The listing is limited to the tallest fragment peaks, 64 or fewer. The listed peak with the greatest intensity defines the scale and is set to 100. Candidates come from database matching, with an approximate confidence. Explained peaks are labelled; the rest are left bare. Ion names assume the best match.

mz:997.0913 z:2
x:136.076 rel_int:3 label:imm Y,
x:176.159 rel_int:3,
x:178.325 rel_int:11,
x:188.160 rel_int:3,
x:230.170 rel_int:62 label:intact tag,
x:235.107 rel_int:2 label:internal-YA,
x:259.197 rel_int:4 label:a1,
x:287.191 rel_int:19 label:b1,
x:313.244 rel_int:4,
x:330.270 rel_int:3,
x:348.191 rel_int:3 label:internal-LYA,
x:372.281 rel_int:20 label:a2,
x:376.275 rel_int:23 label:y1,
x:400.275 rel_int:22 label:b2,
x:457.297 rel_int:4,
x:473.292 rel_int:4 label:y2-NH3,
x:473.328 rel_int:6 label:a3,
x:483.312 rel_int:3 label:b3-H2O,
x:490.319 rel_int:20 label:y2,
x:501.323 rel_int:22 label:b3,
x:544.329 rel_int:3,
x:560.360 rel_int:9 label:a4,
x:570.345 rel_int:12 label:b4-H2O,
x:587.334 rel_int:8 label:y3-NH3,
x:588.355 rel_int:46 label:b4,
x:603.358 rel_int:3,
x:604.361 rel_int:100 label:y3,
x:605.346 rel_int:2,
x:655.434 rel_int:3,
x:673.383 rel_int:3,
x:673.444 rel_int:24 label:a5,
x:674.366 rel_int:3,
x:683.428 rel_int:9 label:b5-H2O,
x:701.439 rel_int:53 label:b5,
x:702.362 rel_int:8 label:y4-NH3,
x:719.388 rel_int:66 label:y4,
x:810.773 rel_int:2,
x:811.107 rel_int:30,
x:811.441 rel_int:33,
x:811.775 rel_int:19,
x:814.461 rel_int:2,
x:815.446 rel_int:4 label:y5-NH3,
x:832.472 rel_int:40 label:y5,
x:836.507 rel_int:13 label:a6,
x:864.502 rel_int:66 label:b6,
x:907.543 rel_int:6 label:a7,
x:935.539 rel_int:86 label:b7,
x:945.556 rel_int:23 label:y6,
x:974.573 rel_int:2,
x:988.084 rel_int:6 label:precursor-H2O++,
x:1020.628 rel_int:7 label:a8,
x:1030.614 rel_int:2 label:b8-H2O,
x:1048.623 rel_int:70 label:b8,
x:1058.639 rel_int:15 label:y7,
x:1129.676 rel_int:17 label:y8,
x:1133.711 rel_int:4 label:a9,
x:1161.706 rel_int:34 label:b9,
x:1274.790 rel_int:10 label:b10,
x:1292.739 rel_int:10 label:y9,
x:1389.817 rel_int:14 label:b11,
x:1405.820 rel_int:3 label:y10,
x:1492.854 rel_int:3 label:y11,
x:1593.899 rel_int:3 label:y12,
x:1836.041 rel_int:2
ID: [TMT6plex]-GLTSLYALILN[Deamidated]NNK[TMT6plex] (confidence 99%)
Mods: a TMT 6/10/11-plex tag on the N-terminus, deamidation on N11 and a TMT 6/10/11-plex tag on K14
Calculated mass: 1992.1661 Da
Cleavages seen: 13 of 13
Source protein: Asporin (Aspn, Q99MQ4)
Position in protein: 117-130
Order not fixed by the main ion series: none

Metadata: Species of origin: Mus musculus. The study asks how the natural compound Corylin delays aging in mice, using proteome, phosphoproteome and lysine acetylome profiling of quadriceps, kidney and liver from male and female mice. Young, aged, and aged Corylin-treated mice are compared, with samples multiplexed by TMT 10-plex labeling alongside a pooled reference channel. These runs are the phosphoproteome part. The sample: strain: C57BL/6J; material: quadriceps muscle; extract: TiO2 phosphopeptide enrichment (acetyl-lysine flow-through); sex: male; mixed groups: young, aged, aged + Corylin, pooled reference. Enzyme: trypsin. Instrument used: Orbitrap Fusion Lumos.